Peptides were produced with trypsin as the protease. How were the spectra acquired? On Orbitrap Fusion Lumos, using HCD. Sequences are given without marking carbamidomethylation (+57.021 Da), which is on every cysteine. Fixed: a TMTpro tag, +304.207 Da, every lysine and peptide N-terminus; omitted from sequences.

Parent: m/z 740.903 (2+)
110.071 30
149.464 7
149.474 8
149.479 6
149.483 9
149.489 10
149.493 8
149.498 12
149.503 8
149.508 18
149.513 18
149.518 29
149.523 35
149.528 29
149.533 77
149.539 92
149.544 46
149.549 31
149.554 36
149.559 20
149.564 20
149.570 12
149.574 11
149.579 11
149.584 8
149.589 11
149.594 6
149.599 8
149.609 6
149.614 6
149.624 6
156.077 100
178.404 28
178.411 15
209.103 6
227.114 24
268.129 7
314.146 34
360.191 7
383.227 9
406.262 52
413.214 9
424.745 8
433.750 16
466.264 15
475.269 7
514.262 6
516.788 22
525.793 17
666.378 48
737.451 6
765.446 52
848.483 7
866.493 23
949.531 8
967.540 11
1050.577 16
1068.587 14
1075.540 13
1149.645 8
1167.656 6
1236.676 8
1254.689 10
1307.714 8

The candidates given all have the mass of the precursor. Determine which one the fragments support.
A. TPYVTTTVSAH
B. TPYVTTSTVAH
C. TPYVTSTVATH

Selected: A, TPYVTTTVSAH. A count of matched b and y ions gives 14 for A, 10 for B and 6 for C.

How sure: firm
Matched peaks:
  156.077 y1
  227.114 y2
  314.146 y3
  413.214 y4
  514.262 y5
  1075.540 y10
  406.262 b1
  666.378 b3
  765.446 b4
  866.493 b5
  967.540 b6
  1068.587 b7
  1167.656 b8
  1254.689 b9
  209.103 y2-18
  848.483 b5-18
  949.531 b6-18
  1050.577 b7-18
  1149.645 b8-18
  1236.676 b9-18
  1307.714 b10-18
  737.451 a4
  360.191 int(PYV)
  110.071 imm(H)